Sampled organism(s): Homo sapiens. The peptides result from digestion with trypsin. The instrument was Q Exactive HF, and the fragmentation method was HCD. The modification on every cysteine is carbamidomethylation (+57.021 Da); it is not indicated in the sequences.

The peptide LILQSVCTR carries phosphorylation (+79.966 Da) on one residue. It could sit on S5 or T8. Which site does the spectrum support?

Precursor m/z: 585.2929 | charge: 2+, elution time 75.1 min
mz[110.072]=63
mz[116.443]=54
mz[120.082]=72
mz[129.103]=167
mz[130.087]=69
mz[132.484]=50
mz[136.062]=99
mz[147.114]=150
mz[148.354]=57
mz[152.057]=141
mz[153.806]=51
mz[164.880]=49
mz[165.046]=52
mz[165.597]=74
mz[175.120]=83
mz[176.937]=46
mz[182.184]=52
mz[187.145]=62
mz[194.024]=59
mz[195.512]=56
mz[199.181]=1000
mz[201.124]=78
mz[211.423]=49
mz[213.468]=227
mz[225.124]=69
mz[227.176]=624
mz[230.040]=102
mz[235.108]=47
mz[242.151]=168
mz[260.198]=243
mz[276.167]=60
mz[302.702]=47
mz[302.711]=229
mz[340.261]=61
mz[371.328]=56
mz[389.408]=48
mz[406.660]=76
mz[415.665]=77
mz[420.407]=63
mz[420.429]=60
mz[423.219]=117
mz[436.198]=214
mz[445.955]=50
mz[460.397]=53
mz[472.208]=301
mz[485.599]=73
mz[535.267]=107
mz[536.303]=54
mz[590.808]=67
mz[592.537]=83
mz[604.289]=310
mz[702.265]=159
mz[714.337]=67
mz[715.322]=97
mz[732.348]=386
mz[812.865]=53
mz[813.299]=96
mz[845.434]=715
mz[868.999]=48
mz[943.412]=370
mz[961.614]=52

It sits on S5: LILQS(+79.97)VCTR. The assignment to S5 agrees with y2 at 276.167, y3 at 436.198 and y4 at 535.267, while the assignment to T8 does not.

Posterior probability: 99%
Labelled peaks: {"y1": 175.120, "a2": 199.181, "b2": 227.176, "internal LQ": 242.151, "y2": 276.167, "b3": 340.261, "y6-H2O++": 406.660, "y6++": 415.665, "y7-H3PO4++": 423.219, "y3": 436.198, "y7++": 472.208, "y4": 535.267, "prec-H3PO4++": 536.303, "y5-H3PO4": 604.289, "y5": 702.265, "y6-H3PO4": 732.348, "y6-NH3": 813.299, "y7-H3PO4": 845.434, "y7": 943.412}